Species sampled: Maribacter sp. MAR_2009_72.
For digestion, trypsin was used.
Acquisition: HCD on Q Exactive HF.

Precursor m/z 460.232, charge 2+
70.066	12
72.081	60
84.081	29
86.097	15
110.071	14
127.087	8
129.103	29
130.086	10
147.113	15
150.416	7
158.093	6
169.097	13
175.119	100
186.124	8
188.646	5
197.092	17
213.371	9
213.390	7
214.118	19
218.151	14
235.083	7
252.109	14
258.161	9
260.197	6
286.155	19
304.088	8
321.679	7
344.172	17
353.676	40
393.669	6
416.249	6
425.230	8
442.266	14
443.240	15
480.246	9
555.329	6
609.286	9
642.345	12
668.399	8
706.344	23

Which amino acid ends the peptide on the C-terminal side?
That is lysine (K).

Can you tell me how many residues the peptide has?
8 residues.

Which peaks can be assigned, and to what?
147.113 → y1
480.246 → y4
609.286 → y5
706.344 → y6
353.676 → y6++
214.118 → b2
129.103 → y1-H2O
130.086 → y1-NH3
416.249 → y4-CH4SO
642.345 → y6-CH4SO
321.679 → y6-CH4SO++
197.092 → b2-NH3
186.124 → a2
70.066 → immonium P
72.081 → immonium V
84.081 → immonium K-NH3

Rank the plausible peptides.
1. VNPEVM[Oxidation]SK, 98%

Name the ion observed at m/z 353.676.
m/z 353.676 = y6++; the last 6 residues (PEVMSK), charge 2+.

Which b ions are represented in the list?
b2.